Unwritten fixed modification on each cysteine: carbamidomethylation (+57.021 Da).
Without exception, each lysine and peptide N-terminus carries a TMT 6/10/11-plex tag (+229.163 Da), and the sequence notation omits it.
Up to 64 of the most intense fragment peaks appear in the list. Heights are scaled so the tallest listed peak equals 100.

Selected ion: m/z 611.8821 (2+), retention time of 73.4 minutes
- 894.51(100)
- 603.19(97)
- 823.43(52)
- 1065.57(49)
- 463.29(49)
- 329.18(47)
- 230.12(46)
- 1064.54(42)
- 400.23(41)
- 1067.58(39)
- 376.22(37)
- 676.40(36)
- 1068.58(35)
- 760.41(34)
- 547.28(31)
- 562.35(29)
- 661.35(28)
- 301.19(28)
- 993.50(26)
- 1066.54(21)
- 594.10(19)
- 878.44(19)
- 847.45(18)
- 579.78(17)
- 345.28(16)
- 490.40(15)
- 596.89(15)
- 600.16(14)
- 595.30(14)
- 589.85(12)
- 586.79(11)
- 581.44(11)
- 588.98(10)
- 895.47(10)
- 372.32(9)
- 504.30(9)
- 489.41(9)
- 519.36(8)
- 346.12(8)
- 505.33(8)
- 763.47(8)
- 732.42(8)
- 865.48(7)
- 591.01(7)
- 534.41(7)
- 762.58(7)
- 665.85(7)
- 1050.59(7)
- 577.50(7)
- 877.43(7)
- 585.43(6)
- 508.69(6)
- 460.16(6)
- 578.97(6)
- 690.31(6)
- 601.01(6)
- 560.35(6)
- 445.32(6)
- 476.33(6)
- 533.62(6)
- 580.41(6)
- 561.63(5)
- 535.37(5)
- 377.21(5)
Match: VAFNVSK (confidence 99%)
Modifications: only the fixed ones
Chemical formula: C51[13C]8H97N11[15N]2O14
Monoisotopic mass: 1221.7487 Da
Precursor error: +0.8 ppm
Intensity explained: 53%
Bonds covered: 6 of 6
Protein match: Chromatin assembly factor 1 subunit B (CHAF1B, Q13112)
Taxon: Homo sapiens
Residues the ladder does not order: none
Peak assignments:
376.22: y1
463.29: y2
562.35: y3
676.40: y4
823.43: y5
894.51: y6
329.18: b1
400.23: b2
547.28: b3
661.35: b4
760.41: b5
847.45: b6
445.32: y2-H2O
877.43: y6-NH3
301.19: a1
372.32: a2
519.36: a3
732.42: a5
603.19: precursor-H2O++
377.21: y1 iso1
895.47: y6 iso1

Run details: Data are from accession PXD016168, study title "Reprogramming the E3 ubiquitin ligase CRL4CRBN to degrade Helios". The sample analysed here came from Homo sapiens. Sample conditions: run type: fraction series; strain: Jurkat; material: cells; health: T-cell acute lymphoblastic leukemia cell line; time: 4 hours; tmt channels: vehicle (DMSO) x3, ALV1 1 µM, ALV2 1 µM; fraction: 5. Digested with trypsin. The peptide ions were fragmented by CID; the mass spectrometer was Orbitrap Fusion Lumos. MS2 resolution: low (0.5 m/z tolerance).